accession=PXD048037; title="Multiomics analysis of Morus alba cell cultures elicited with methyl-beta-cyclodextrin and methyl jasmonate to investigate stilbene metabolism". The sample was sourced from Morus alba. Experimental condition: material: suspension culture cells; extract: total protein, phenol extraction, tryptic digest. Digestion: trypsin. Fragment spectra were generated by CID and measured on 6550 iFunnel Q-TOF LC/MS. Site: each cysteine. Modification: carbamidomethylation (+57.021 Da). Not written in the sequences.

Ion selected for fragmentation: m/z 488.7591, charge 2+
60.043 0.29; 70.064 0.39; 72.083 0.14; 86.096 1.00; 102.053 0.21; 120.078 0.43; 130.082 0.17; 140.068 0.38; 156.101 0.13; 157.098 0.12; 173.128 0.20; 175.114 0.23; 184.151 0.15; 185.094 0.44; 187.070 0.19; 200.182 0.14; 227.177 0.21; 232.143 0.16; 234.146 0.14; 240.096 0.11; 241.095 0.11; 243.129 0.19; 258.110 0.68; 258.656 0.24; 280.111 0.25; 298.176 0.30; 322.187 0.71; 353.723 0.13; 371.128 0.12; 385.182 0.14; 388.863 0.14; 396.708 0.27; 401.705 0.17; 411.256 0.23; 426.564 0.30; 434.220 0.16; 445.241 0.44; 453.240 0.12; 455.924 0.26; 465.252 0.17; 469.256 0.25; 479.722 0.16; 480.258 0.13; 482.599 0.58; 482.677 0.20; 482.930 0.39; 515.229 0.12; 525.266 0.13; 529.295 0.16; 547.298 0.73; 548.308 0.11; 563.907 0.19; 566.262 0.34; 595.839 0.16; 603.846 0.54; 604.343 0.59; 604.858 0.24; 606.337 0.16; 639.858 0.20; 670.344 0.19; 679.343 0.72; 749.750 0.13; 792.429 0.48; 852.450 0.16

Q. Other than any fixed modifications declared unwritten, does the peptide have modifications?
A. Nope.

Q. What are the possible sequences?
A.
- SPLLEDFR | high

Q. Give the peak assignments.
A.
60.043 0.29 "a1"; 70.064 0.39 "imm(P)"; 72.083 0.14 "n/a"; 86.096 1.00 "imm(L/I)"; 102.053 0.21 "n/a"; 120.078 0.43 "imm(F)"; 130.082 0.17 "n/a"; 140.068 0.38 "n/a"; 156.101 0.13 "n/a"; 157.098 0.12 "a2"; 173.128 0.20 "n/a"; 175.114 0.23 "n/a"; 184.151 0.15 "n/a"; 185.094 0.44 "b2"; 187.070 0.19 "n/a"; 200.182 0.14 "n/a"; 227.177 0.21 "n/a"; 232.143 0.16 "n/a"; 234.146 0.14 "n/a"; 240.096 0.11 "n/a"; 241.095 0.11 "n/a"; 243.129 0.19 "n/a"; 258.110 0.68 "n/a"; 258.656 0.24 "n/a"; 280.111 0.25 "n/a"; 298.176 0.30 "b3"; 322.187 0.71 "y2"; 353.723 0.13 "n/a"; 371.128 0.12 "n/a"; 385.182 0.14 "n/a"; 388.863 0.14 "n/a"; 396.708 0.27 "y6(2+)"; 401.705 0.17 "n/a"; 411.256 0.23 "b4"; 426.564 0.30 "n/a"; 434.220 0.16 "n/a"; 445.241 0.44 "y7(2+)"; 453.240 0.12 "n/a"; 455.924 0.26 "n/a"; 465.252 0.17 "n/a"; 469.256 0.25 "n/a"; 479.722 0.16 "n/a"; 480.258 0.13 "n/a"; 482.599 0.58 "n/a"; 482.677 0.20 "n/a"; 482.930 0.39 "n/a"; 515.229 0.12 "n/a"; 525.266 0.13 "n/a"; 529.295 0.16 "n/a"; 547.298 0.73 "n/a"; 548.308 0.11 "n/a"; 563.907 0.19 "n/a"; 566.262 0.34 "y4"; 595.839 0.16 "n/a"; 603.846 0.54 "n/a"; 604.343 0.59 "n/a"; 604.858 0.24 "n/a"; 606.337 0.16 "n/a"; 639.858 0.20 "n/a"; 670.344 0.19 "n/a"; 679.343 0.72 "y5"; 749.750 0.13 "n/a"; 792.429 0.48 "y6"; 852.450 0.16 "n/a"